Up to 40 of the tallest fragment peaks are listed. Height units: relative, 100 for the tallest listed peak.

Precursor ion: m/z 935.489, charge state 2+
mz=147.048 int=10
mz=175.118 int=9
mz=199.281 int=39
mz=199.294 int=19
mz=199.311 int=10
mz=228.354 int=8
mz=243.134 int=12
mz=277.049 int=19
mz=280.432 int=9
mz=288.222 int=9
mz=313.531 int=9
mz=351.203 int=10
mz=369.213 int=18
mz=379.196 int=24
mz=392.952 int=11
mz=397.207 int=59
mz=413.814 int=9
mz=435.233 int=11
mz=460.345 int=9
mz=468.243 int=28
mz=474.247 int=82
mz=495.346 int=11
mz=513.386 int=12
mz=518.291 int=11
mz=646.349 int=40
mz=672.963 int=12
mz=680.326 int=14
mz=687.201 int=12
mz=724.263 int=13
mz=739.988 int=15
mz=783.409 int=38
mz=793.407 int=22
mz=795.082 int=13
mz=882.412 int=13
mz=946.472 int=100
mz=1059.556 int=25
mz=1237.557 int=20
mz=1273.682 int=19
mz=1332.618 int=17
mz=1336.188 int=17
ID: (pyro)-QVSVAETLIYHGASVNAK (confidence 0.90)
Theoretical neutral mass: 1868.9632 Da | Explained intensity: 48% | Measured neutral mass: 1868.963 Da | Order not fixed by the main ion series: Q1-V4, T7-L8, G12-A13, S14-K18
Peak identities:
mz,ion
369.213,a4
379.196,b4-H2O
397.207,b4
468.243,b5
518.291,y5
646.349,y7
680.326,b7-H2O
783.409,y8
793.407,b8-H2O
946.472,y9
1059.556,y10
1273.682,y12

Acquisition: Species: Schistosoma mansoni. The sample: material: esophageal fragment of adult worm; time: adult, 45 days after mouse infection. The digesting enzyme was trypsin. The mass spectrometer was Q Exactive HF.